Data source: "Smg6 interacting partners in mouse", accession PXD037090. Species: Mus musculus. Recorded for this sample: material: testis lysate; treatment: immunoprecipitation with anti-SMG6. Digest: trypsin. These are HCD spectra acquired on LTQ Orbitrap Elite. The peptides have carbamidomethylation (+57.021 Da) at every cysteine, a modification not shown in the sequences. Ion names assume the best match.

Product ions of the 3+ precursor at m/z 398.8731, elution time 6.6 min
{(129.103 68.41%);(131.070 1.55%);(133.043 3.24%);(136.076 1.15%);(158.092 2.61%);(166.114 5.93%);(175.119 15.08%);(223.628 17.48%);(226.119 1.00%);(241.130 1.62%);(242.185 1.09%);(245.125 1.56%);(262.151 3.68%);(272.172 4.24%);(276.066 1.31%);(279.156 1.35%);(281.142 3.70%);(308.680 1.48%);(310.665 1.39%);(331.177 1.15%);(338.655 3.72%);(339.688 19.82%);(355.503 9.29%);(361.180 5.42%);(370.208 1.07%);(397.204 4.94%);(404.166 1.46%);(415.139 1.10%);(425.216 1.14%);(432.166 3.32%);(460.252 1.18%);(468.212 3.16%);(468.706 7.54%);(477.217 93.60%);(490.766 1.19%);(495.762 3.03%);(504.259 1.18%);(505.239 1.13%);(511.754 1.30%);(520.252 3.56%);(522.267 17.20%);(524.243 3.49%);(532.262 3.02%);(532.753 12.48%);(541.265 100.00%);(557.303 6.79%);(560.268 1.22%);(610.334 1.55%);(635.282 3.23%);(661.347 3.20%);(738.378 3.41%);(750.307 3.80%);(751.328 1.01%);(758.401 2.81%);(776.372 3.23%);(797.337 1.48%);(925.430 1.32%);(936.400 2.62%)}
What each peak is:
175.119 → y1 +R
262.151 → y2 +S
425.216 → y3 +Y
522.267 → y4 +P
339.688 → y5^2 +R
397.204 → y6^2 +D
477.217 → y7^2 +C
541.265 → y8^2 +K
361.180 → y8^3
242.185 → b2 +IK
158.092 → y1-17
245.125 → y2-17
504.259 → y4-18
505.239 → y4-17
661.347 → y5-17
331.177 → y5-17^2
776.372 → y6-17
936.400 → y7-17
468.212 → y7-18^2
468.706 → y7-17^2
532.262 → y8-18^2
532.753 → y8-17^2
276.066 → int. CD
432.166 → int. CDR
133.043 → immonium C(cam)
136.076 → immonium Y
Best candidate: IKCDRPYSR, 0.99
Modifications: only the fixed ones
Precursor error: -0.0 ppm
Source protein: Tudor domain-containing protein 3 (Tdrd3, Q91W18)
Location: 468-476
Neutral mass: 1193.597 Da
Order not fixed by the main ion series: none